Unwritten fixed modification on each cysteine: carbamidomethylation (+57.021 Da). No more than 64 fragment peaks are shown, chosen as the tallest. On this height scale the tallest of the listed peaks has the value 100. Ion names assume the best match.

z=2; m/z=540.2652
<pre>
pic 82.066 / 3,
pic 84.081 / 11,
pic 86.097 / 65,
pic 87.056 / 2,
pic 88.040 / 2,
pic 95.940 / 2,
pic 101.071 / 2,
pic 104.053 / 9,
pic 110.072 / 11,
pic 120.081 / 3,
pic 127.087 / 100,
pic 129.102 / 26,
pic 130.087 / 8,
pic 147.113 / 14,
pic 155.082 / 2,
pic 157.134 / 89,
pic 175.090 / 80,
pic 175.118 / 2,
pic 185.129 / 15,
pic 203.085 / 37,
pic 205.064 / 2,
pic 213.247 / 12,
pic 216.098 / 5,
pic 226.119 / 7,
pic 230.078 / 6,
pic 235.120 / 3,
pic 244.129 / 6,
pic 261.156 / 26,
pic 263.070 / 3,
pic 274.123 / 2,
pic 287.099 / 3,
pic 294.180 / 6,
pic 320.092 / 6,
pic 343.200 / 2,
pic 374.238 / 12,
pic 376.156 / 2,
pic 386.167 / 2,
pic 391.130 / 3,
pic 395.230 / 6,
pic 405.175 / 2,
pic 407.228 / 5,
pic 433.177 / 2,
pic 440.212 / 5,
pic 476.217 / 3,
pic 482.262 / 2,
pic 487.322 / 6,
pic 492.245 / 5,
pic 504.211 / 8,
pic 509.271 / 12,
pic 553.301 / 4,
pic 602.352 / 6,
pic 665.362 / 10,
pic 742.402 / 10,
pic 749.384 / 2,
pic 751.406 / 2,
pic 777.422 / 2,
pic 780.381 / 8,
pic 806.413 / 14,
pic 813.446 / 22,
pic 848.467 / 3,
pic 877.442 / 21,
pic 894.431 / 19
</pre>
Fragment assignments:
y1+	147.113
y2+	261.156
y3+	374.238
y4+	487.322
y5+	602.352
y6+	749.384
y7+	806.413
y8+	877.442
b2+	203.085
b3+	274.123
y1-H2O+	129.102
y1-NH3+	130.087
y2-NH3+	244.129
y8-CH4SO+	813.446
a2+	175.090
internal GM[+15.9949]	205.064
internal M[+15.9949]D	263.070
internal GM[+15.9949]D	320.092
internal M[+15.9949]DL	376.156
internal AGM[+15.9949]D	391.130
internal GM[+15.9949]DL	433.177
immonium K-NH3	84.081
immonium L/I	86.097
immonium N	87.056
immonium D	88.040
immonium M	104.053
Possible sequences: {"AMAGM[+15.9949]DLINK": "very high"}
Monoisotopic mass: 1078.5151 Da; Precursor error: +0.7 ppm; Share of listed intensity explained: 51%; Cleavages seen: 8 of 9; From protein: Vitellogenin domain-containing protein (DPMN_192633, A0A9D4BFA6); Protein positions: 853-862

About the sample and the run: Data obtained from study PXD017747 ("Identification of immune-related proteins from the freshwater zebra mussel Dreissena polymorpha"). Source species: Dreissena polymorpha. The digestion used trypsin. Data were collected on Q Exactive HF.